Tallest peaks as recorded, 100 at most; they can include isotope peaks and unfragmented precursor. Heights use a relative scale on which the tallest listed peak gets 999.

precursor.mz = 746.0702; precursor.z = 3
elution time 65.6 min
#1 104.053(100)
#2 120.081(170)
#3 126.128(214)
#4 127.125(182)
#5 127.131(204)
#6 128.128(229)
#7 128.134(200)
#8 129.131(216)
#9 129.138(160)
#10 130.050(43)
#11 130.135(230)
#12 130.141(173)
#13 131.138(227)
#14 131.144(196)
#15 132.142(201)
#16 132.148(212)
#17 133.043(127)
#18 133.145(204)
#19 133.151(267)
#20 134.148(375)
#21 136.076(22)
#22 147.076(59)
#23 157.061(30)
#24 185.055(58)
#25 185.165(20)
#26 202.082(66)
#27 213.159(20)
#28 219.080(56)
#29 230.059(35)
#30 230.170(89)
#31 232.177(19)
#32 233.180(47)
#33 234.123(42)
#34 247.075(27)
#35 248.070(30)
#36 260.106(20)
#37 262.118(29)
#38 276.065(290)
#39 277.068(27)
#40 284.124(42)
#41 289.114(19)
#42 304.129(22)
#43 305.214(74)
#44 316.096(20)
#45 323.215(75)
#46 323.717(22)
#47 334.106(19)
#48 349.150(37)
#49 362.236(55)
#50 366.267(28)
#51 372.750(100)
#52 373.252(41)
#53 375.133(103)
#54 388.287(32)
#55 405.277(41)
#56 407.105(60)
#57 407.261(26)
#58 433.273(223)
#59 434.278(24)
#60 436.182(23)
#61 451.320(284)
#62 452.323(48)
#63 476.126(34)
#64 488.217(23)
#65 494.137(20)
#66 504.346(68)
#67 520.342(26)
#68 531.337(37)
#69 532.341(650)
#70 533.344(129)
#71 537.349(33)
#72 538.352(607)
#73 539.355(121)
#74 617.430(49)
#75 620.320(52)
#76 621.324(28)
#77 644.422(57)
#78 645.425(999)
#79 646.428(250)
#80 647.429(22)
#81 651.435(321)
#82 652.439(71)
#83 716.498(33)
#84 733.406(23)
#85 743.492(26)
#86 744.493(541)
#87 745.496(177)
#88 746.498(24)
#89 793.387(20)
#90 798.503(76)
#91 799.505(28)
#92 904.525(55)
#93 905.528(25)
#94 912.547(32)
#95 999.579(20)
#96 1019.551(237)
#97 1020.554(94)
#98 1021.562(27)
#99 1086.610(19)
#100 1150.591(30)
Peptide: (tmtpro)-GAVLVC(cam)DMSSNFLSK(tmtpro)
ID confidence: near certain
PTMs: a TMTpro tag on the N-terminus, carbamidomethylation on C6 and a TMTpro tag on K15 | Monoisotopic mass: 2235.1889 Da | Intensity explained: 84% | Backbone bonds with an ion: 13 of 14 | Protein: Phosphoserine aminotransferase (PSAT1, Q9Y617) | Residues: 170-184 | Species: Homo sapiens | Neutral mass: 2235.189 Da | Order not fixed by the main ion series: V5-C6
Peaks accounted for: 104.053 is Imm-M | 120.081 is Imm-F | 126.128 is reporter ion | 127.125 is reporter ion | 127.131 is reporter ion | 128.128 is reporter ion | 128.134 is reporter ion | 129.131 is reporter ion | 129.138 is reporter ion | 130.135 is reporter ion | 130.141 is reporter ion | 131.138 is reporter ion | 131.144 is reporter ion | 132.142 is reporter ion | 132.148 is reporter ion | 133.043 is Imm-C(cam) | 133.145 is reporter ion | 133.151 is reporter ion | 134.148 is reporter ion | 185.165 is int(VL-CO) | 202.082 is int(SN) | 213.159 is int(VL) | 219.080 is int(MS) | 234.123 is int(NF-CO) | 247.075 is int(DM) | 248.070 is int(C(cam)D-CO) | 260.106 is int(VC(cam)) | 262.118 is int(NF) | 276.065 is int(C(cam)D) | 277.068 is int(C(cam)D) M+1 | 289.114 is int(SSN) | 305.214 is whole tag | 316.096 is int(DMS-H2O) | 334.106 is int(DMS) | 349.150 is int(SNF) | 362.236 is b1 | 375.133 is int(VC(cam)D) | 405.277 is a2 | 407.105 is int(C(cam)DM) | 433.273 is b2 | 434.278 is b2 M+1 | 436.182 is int(SSNF) | 451.320 is y1 | 452.323 is y1 M+1 | 488.217 is int(LVC(cam)D) | 494.137 is int(C(cam)DMS) | 504.346 is a3 | 520.342 is y2-H2O | 532.341 is b3 | 533.344 is b3 M+1 | 538.352 is y2 | 539.355 is y2 M+1 | 617.430 is a4 | 645.425 is b4 | 646.428 is b4 M+1 | 647.429 is b4 M+2 | 651.435 is y3 | 652.439 is y3 M+1 | 798.503 is y4 | 799.505 is y4 M+1 | 904.525 is b6 | 905.528 is b6 M+1 | 912.547 is y5 | 999.579 is y6 | 1019.551 is b7 | 1020.554 is b7 M+1 | 1021.562 is b7 M+2 | 1086.610 is y7 | 1150.591 is b8

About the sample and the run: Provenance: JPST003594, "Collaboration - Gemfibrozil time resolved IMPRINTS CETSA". Species: Homo sapiens. The sample: strain: PC3; fraction: 17. Peptides were produced with trypsin as the protease. Instrument: Q Exactive, HCD.